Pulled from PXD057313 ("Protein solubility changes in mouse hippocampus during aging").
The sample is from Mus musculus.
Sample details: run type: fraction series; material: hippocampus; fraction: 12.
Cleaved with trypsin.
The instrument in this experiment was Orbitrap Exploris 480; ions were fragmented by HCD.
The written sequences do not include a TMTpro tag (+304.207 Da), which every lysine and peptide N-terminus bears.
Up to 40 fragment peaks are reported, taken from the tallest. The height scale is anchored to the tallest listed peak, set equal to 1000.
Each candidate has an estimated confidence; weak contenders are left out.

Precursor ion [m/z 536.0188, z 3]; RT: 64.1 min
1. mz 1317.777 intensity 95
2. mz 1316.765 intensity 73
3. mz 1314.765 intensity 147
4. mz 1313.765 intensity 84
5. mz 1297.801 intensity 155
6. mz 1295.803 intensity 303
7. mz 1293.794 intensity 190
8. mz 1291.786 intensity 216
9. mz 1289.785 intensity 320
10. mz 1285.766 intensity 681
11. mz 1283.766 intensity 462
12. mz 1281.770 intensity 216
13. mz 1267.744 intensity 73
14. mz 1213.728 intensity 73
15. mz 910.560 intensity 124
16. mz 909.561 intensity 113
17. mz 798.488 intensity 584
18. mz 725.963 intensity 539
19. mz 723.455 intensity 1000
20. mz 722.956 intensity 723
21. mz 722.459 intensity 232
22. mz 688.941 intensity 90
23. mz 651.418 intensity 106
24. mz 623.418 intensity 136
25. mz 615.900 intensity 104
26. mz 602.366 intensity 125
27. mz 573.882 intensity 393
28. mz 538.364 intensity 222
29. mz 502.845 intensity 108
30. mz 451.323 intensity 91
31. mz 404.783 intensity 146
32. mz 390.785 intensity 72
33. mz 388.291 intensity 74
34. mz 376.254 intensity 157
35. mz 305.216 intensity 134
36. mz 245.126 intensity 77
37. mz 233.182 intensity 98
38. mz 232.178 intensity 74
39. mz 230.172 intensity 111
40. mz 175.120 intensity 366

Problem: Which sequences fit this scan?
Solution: AKPVAAVVSR, probability 99%

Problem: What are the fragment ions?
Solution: [(175.12, "y1"), (245.13, "y2-NH3"), (305.22, "whole tag"), (376.25, "b1"), (404.78, "b2²⁺"), (502.85, "b4²⁺"), (538.36, "b5²⁺"), (573.88, "b6²⁺"), (602.37, "y6"), (615.90, "y9²⁺"), (623.42, "b7²⁺"), (798.49, "y8")]

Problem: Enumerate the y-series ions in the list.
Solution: y1, y6, y8 and y9.

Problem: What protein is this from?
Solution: Serine/threonine-protein kinase Nek4 (Nek4, Q9Z1J2), residues 288 to 297.

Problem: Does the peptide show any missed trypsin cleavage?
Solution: No site was missed.